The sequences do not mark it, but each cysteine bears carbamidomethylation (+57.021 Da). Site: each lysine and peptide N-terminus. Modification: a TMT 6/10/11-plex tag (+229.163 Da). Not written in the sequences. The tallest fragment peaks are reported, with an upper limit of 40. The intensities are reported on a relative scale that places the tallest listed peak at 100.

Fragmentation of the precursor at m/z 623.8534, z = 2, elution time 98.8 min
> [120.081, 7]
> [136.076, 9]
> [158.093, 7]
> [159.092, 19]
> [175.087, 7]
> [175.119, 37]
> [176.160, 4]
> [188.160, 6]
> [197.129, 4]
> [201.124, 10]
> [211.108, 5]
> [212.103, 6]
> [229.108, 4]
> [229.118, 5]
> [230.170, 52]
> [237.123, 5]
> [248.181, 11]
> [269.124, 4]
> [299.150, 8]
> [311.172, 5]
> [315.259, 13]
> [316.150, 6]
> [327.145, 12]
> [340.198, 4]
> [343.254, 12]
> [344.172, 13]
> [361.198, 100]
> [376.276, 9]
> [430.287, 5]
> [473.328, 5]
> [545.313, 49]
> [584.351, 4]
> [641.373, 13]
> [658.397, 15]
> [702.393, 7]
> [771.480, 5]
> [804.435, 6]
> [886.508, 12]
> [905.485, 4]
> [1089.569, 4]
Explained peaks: 175.119 (y1), 361.198 (y2), 702.393 (y5), 343.254 (b1), 430.287 (b2), 545.313 (b3), 658.397 (b4), 771.480 (b5), 886.508 (b6), 158.093 (y1-17), 344.172 (y2-17), 315.259 (a1), 201.124 (int DL-28), 229.118 (int DL), 316.150 (int SDL), 159.092 (imm. W), 230.170 (intact tag)
ID: LSDLLDWR
ID confidence: 99%
Precursor error: +0.2 ppm
Matched intensity: 72%
Protein match: Glycogen [starch] synthase, liver (Gys2, Q8VCB3)
Species: Mus musculus
Neutral mass: 1245.692 Da

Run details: The sample originates from Mus musculus. Conditions of this sample: material: liver. Proteolysis: trypsin. Data acquired on Q Exactive HF.